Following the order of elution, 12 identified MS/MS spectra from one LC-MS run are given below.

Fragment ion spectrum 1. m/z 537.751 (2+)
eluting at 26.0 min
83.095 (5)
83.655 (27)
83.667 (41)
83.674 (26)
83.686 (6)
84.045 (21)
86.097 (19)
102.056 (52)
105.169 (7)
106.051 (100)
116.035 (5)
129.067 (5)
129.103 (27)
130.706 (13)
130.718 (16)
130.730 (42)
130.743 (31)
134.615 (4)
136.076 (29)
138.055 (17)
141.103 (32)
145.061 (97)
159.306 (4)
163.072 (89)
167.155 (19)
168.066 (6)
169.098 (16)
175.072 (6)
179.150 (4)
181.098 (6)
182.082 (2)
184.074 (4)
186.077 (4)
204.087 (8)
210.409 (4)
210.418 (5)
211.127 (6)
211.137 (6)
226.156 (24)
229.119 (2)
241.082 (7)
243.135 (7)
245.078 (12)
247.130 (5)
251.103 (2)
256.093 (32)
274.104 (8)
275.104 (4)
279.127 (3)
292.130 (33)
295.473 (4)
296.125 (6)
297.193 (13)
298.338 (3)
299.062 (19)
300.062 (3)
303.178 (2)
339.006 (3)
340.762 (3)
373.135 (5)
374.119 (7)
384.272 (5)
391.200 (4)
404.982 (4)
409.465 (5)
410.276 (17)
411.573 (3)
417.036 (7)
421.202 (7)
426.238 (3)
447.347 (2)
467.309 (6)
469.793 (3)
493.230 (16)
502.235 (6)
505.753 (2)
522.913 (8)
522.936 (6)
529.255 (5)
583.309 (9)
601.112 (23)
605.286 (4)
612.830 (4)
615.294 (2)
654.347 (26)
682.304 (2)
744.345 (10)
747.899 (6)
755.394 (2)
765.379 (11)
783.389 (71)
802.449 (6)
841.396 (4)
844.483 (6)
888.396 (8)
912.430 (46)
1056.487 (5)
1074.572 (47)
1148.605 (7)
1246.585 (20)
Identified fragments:
y1: 106.05
y2: 163.07
y9++: 502.24
b2: 169.10
b3: 297.19
b4: 410.28
b6: 654.35
b7: 783.39
b8: 912.43
y2-H2O: 145.06
y3-H2O: 274.10
y8-H2O: 888.40
y9-H2O++: 493.23
b7-H2O: 765.38
a2: 141.10
a7: 755.39
internal-EDE: 374.12
internal-PKIED: 583.31
imm(E-H2O): 84.05
imm(L/I): 86.10
imm(E): 102.06
Leading candidate: APKIEDEEGS, probability 0.99
Bond coverage: 8 of 9

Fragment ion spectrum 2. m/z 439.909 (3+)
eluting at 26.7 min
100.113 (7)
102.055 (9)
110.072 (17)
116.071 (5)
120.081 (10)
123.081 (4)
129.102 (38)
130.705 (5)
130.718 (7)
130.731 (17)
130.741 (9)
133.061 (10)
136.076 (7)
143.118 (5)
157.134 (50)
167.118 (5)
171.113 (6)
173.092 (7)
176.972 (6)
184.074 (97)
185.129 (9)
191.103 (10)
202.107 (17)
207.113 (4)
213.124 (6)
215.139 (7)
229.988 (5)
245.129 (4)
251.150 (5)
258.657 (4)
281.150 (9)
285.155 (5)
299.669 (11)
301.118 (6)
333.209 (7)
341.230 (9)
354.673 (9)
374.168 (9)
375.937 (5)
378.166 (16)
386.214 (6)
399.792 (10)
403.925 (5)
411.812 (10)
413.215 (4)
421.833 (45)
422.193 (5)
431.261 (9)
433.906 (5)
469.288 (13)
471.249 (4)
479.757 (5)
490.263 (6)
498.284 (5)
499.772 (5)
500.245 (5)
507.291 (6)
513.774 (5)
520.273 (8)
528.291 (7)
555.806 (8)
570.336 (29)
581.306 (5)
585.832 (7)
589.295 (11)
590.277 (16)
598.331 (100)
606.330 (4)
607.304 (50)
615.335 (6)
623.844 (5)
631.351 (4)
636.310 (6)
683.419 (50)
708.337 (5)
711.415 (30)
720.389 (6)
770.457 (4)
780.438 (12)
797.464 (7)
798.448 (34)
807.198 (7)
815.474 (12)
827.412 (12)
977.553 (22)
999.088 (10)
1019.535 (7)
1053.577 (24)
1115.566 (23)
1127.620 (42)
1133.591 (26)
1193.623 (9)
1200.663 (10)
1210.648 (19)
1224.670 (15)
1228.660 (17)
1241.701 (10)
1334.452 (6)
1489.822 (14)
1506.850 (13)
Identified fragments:
y2: 191.10
y5: 520.27
y6: 607.30
y7: 720.39
y10: 1133.59
y11++: 623.84
b2: 185.13
b3: 341.23
b4: 469.29
b5: 598.33
b5++: 299.67
b6: 711.42
b7: 798.45
b9++: 507.29
b10: 1127.62
b11: 1228.66
y2-H2O: 173.09
y4-H2O: 374.17
y6-H2O: 589.30
y6-NH3: 590.28
b2-H2O: 167.12
b5-NH3: 581.31
b7-H2O: 780.44
b9-H2O++: 498.28
b11-H2O: 1210.65
b11-NH3++: 606.33
a2: 157.13
a5: 570.34
a6: 683.42
a7: 770.46
a11: 1200.66
precursor-H2O+++: 433.91
imm(E): 102.06
Leading candidate: AIRQELSKSNTA, probability 0.99
Bond coverage: 10 of 11

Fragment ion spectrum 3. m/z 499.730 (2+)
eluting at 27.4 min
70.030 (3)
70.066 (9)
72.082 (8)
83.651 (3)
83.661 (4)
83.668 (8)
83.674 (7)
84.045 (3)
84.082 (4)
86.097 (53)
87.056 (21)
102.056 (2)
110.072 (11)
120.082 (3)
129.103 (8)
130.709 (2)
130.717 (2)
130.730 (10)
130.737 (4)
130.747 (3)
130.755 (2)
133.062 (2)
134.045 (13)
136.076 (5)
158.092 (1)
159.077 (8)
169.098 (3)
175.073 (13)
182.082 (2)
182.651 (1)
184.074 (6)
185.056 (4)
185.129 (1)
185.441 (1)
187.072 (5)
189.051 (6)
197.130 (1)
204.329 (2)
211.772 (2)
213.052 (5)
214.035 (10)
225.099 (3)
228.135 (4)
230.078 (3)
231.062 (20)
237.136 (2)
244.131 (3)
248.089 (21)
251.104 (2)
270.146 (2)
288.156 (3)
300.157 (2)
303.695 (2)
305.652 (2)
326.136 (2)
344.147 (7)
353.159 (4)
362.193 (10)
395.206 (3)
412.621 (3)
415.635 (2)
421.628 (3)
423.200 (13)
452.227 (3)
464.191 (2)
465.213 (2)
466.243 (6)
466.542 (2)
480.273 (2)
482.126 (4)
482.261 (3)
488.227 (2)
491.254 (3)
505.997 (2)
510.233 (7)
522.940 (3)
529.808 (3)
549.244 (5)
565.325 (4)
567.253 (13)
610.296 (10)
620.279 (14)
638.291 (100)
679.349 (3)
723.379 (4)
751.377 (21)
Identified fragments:
y1: 134.05
y2: 248.09
b2: 187.07
b4: 423.20
b5: 510.23
b6: 567.25
b7: 638.29
b8: 751.38
y2-H2O: 230.08
y2-NH3: 231.06
y3-NH3: 344.15
b6-H2O: 549.24
b7-H2O: 620.28
a2: 159.08
a4: 395.21
a7: 610.30
a8: 723.38
internal-AL: 185.13
internal-HS: 225.10
internal-LN: 228.14
internal-VH: 237.14
internal-HSGA: 353.16
imm(V): 72.08
imm(L/I): 86.10
imm(N): 87.06
imm(H): 110.07
Leading candidate: DAVHSGALND, probability 0.99
Bond coverage: 7 of 9

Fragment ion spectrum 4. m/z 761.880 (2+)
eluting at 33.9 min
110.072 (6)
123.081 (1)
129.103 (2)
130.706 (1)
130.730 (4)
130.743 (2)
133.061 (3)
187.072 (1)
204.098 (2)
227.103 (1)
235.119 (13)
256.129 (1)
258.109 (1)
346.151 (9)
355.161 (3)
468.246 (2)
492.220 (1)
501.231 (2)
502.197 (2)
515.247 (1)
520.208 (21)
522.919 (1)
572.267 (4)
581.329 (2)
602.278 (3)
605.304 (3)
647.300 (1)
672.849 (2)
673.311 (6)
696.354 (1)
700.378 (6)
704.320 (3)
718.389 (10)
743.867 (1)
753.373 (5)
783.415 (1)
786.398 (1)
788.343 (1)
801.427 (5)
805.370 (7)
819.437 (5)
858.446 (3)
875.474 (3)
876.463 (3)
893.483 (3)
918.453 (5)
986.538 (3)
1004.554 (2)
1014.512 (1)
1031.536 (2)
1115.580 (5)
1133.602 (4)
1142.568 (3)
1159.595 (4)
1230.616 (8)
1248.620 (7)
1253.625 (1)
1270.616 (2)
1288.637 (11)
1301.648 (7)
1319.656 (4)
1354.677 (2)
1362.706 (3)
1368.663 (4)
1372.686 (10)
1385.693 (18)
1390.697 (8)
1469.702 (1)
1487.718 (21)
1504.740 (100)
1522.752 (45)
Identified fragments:
y1: 133.06
y2: 204.10
y6: 647.30
y7: 704.32
y8: 805.37
y9: 918.45
y10: 1031.54
y11: 1159.60
y12: 1288.64
y13: 1385.69
b2: 235.12
b4: 492.22
b5: 605.30
b6: 718.39
b7: 819.44
b8: 876.46
b9: 1004.55
b10: 1133.60
b11: 1248.62
b12: 1319.66
b13: 1390.70
y2-NH3: 187.07
y3-NH3: 258.11
y8-NH3: 788.34
y10-NH3: 1014.51
y11-NH3: 1142.57
y13-NH3: 1368.66
b3-H2O: 346.15
b6-H2O: 700.38
b7-H2O: 801.43
b8-H2O: 858.45
b9-H2O: 986.54
b10-H2O: 1115.58
b11-H2O: 1230.62
b12-H2O: 1301.65
b13-H2O: 1372.69
a13: 1362.71
precursor: 1522.75
internal-PE: 227.10
internal-PEQ: 355.16
internal-PEQL: 468.25
internal-PEQLI: 581.33
imm(H): 110.07
Leading candidate: HPEQLITGKEDAAN, probability 0.99
Bond coverage: 13 of 13

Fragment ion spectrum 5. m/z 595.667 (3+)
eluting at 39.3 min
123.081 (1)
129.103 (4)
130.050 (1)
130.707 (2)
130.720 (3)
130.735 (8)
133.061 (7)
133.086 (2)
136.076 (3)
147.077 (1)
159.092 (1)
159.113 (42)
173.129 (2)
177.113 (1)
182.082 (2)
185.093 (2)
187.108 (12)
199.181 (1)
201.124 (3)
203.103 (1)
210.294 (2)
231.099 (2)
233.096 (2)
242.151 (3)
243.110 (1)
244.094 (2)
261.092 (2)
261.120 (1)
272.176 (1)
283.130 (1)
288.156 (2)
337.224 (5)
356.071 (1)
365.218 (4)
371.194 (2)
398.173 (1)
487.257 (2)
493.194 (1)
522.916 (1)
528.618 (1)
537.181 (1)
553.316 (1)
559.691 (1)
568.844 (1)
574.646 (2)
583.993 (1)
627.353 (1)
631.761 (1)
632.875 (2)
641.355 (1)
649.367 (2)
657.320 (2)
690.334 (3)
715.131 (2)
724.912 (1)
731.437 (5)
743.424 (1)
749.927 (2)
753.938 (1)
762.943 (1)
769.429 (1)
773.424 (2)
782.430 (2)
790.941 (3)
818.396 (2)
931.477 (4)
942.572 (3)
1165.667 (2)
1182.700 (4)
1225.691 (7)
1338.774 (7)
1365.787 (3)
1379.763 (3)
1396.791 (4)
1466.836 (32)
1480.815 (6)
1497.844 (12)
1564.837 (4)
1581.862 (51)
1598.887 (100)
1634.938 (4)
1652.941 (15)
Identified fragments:
y1: 133.06
y2: 261.12
y6: 657.32
y10: 1182.70
y11++: 649.37
y12: 1396.79
y13: 1497.84
y14: 1598.89
b2: 187.11
b3: 288.16
b14++: 762.94
b15: 1652.94
y2-H2O: 243.11
y2-NH3: 244.09
y10-NH3: 1165.67
y12-NH3: 1379.76
y13-NH3: 1480.82
y14-NH3: 1581.86
y14-H2O++: 790.94
b4-H2O: 371.19
b14-H2O++: 753.94
b15-H2O: 1634.94
a2: 159.11
internal-VT-CO: 173.13
internal-TT-H2O: 185.09
internal-VT: 201.12
internal-TT: 203.10
internal-LQ: 242.15
Leading candidate: SVTTVDLKRKPADLQN, probability 0.99
Bond coverage: 8 of 15

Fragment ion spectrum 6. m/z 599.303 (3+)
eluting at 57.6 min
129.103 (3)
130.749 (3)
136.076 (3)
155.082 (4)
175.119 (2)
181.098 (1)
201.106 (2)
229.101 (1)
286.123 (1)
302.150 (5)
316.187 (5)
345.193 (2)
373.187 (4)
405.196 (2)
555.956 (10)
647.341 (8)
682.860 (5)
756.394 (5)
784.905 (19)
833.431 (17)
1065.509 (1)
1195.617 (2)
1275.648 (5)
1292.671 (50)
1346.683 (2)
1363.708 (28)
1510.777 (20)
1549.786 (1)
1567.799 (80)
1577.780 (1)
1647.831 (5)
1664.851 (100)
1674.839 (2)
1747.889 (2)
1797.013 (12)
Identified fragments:
y1: 175.12
y10: 1195.62
y11: 1292.67
y12: 1363.71
y13: 1510.78
y14: 1567.80
y15: 1664.85
b2: 229.10
b3: 286.12
y9-NH3: 1065.51
y11-NH3: 1275.65
y12-NH3: 1346.68
y14-H2O: 1549.79
y15-NH3: 1647.83
a2: 201.11
internal-PG: 155.08
internal-PGF: 302.15
internal-PGFA: 373.19
imm(Y): 136.08
Leading candidate: MPGFAPLTSRGSQQYR, probability 0.90
Bond coverage: 7 of 15

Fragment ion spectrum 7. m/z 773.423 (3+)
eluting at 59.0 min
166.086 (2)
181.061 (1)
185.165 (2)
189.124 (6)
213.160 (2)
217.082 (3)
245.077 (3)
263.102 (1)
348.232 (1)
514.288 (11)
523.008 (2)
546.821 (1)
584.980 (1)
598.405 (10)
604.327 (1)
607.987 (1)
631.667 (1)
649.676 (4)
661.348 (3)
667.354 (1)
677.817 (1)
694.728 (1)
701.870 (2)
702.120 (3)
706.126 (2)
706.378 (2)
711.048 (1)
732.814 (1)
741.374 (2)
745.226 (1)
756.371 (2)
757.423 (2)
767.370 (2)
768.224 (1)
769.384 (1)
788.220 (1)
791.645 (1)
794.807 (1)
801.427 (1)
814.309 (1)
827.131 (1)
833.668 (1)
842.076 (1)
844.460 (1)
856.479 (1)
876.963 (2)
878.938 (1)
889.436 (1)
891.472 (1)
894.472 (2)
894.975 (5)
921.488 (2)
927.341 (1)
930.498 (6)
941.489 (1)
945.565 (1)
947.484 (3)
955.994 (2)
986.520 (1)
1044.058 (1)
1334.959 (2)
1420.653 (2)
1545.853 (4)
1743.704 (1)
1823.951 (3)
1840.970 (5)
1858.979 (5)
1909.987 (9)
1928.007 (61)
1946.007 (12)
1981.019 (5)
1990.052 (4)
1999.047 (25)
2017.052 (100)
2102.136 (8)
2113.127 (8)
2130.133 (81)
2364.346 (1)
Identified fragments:
y2: 189.12
b5: 598.41
b6++: 348.23
b9++: 546.82
b15++: 894.47
b16: 1858.98
b17: 1946.01
b18: 2017.05
b19: 2130.13
b16-H2O: 1840.97
b16-NH3++: 921.49
b17-H2O: 1928.01
b18-H2O: 1999.05
b19-NH3: 2113.13
a19: 2102.14
internal-VL-CO: 185.17
internal-VL: 213.16
internal-ES: 217.08
Leading candidate: TKRVLPPNWKYESSTASALVA, probability 0.90
Bond coverage: 8 of 20

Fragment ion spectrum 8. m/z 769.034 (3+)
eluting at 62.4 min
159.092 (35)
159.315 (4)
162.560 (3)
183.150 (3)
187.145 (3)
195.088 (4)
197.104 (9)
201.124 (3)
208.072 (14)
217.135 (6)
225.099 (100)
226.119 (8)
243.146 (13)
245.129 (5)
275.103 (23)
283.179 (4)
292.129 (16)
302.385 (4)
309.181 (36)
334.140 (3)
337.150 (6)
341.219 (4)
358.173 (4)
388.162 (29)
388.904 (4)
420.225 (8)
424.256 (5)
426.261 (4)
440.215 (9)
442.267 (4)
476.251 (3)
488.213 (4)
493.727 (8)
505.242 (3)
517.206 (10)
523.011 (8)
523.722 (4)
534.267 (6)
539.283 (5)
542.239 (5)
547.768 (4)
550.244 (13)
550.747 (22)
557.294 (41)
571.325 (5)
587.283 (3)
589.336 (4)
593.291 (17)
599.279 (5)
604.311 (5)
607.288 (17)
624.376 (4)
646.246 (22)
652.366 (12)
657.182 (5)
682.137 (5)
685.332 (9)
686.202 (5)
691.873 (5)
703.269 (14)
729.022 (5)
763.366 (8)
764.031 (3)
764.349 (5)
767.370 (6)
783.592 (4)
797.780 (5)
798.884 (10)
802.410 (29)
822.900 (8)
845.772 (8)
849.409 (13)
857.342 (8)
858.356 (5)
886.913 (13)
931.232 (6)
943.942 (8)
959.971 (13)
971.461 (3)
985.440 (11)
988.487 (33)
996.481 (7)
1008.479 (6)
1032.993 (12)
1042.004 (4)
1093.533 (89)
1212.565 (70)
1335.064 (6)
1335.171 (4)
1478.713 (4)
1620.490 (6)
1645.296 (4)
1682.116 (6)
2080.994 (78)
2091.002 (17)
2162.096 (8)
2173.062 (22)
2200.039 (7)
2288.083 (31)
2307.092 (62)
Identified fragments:
y2: 292.13
y3: 420.23
y4: 534.27
y7: 849.41
y8: 996.48
y9: 1093.53
y18: 2080.99
b2: 225.10
b3: 388.16
b4: 517.21
b5: 646.25
b6: 703.27
b8: 857.34
b9: 985.44
b10++: 550.24
b11: 1212.57
b19: 2200.04
a2: 197.10
precursor-NH3+++: 763.37
internal-PF-CO: 217.14
internal-KN: 243.15
internal-PF: 245.13
internal-PGK: 283.18
imm(W): 159.09
Leading candidate: SHYEEGPGKNLPFSVENKWS, probability 0.99
Bond coverage: 15 of 19

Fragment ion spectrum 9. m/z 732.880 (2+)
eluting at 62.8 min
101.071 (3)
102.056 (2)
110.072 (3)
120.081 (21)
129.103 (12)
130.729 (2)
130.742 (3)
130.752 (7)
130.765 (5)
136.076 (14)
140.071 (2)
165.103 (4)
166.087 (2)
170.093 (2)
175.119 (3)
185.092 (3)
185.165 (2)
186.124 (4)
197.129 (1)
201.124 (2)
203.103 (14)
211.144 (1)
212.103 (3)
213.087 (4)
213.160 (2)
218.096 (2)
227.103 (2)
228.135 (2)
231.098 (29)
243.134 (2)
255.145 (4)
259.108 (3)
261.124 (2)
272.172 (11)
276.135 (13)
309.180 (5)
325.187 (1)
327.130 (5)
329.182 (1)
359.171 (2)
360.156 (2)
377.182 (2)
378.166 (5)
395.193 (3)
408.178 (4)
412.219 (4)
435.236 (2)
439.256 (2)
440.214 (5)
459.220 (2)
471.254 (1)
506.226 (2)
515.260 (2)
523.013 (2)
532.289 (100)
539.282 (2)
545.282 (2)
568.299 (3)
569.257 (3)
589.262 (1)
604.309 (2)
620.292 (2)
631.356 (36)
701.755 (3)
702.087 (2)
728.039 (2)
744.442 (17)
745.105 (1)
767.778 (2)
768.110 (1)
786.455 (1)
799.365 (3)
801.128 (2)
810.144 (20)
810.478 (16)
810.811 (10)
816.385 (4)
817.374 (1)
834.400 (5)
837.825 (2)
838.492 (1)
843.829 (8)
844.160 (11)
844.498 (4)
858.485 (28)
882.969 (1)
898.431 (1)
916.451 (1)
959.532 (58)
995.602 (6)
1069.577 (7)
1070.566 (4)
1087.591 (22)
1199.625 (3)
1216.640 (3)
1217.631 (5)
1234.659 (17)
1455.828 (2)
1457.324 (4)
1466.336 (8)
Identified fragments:
y1: 175.12
y2: 272.17
y3: 435.24
y4: 532.29
y5: 631.36
y6: 744.44
y7: 858.49
y8: 959.53
y9: 1087.59
y10: 1234.66
b2: 231.10
b3: 378.17
b4: 506.23
b7: 834.40
y2-NH3: 255.15
y4-NH3: 515.26
y9-H2O: 1069.58
y9-NH3: 1070.57
y10-H2O: 1216.64
y10-NH3: 1217.63
b2-H2O: 213.09
b3-H2O: 360.16
b5-H2O: 589.26
b7-H2O: 816.39
b7-NH3: 817.37
b8-NH3: 916.45
a2: 203.10
internal-LV-CO: 185.17
internal-VP: 197.13
internal-LV: 213.16
internal-NL: 228.14
internal-PY: 261.12
internal-FQ: 276.14
internal-TNL: 329.18
internal-FQT-H2O: 359.17
internal-FQT: 377.18
imm(Q): 101.07
imm(E): 102.06
imm(F): 120.08
imm(Y): 136.08
Leading candidate: TEFQTNLVPYPR, probability 0.99
Bond coverage: 10 of 11

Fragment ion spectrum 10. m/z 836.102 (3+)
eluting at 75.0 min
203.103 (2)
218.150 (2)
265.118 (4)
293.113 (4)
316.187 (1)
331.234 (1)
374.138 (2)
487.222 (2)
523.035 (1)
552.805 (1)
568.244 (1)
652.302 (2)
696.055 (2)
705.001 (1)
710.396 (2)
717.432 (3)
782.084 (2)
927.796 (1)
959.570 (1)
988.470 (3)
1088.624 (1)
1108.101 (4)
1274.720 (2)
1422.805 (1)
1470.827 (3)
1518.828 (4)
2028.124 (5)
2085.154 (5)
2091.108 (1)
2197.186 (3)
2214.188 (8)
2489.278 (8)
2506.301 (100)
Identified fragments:
y2: 218.15
y3: 331.23
y6: 717.43
y8: 959.57
y9: 1088.62
y11: 1274.72
y13: 1518.83
y18: 2028.12
y19: 2085.15
y20: 2214.19
b2: 293.11
b9: 988.47
y20-NH3: 2197.19
a2: 265.12
precursor: 2506.30
Leading candidate: YEEGPGKNLPFSVENKWSLLAK, probability 0.90
Bond coverage: 10 of 21

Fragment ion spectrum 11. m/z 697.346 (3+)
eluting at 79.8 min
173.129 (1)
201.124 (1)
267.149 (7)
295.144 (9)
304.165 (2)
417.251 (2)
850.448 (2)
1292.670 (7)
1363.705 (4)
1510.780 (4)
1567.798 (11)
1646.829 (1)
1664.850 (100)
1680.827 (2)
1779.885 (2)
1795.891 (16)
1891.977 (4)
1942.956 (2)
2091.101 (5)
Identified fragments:
y11: 1292.67
y12: 1363.71
y13: 1510.78
y14: 1567.80
y15: 1664.85
y16: 1795.89
y17: 1942.96
b2: 295.14
y15-H2O: 1646.83
a2: 267.15
Leading candidate: FFMPGFAPLTSRGSQQYR, probability 0.90
Bond coverage: 7 of 17

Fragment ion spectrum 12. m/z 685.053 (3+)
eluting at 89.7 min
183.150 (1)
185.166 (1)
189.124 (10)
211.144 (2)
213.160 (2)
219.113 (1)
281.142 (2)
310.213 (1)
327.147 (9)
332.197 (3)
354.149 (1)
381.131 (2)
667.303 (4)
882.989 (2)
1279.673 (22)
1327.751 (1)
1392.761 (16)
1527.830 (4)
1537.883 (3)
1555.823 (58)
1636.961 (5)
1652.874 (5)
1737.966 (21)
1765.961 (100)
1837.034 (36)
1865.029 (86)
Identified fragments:
y2: 189.12
b12: 1279.67
b13: 1392.76
b14: 1555.82
b15: 1652.87
b16: 1765.96
b17: 1865.03
a14: 1527.83
a16: 1737.97
a17: 1837.03
internal-PL-CO: 183.15
internal-LV-CO: 185.17
internal-PL: 211.14
internal-LV: 213.16
internal-PLV: 310.21
Leading candidate: [Acetyl]-ADAGIRRVVPSDLYPLVLG, probability 0.90
Bond coverage: 6 of 18

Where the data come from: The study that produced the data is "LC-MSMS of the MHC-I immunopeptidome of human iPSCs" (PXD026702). Sampled organism(s): Homo sapiens. The study profiles MHC class I-presented peptides of human induced pluripotent stem cells to find pluripotency-associated peptides that could serve as shared tumor-specific antigens. Three iPSC lines were analysed either untreated or after interferon gamma treatment to raise MHC-I levels, each in two technical injections. Conditions of this sample: strain: Fibro-iPSC; material: cells; treatment: untreated; extract: MHC class I immunoprecipitation (W6/32). No protease was used to prepare these peptides. Spectrometer: Q Exactive HF.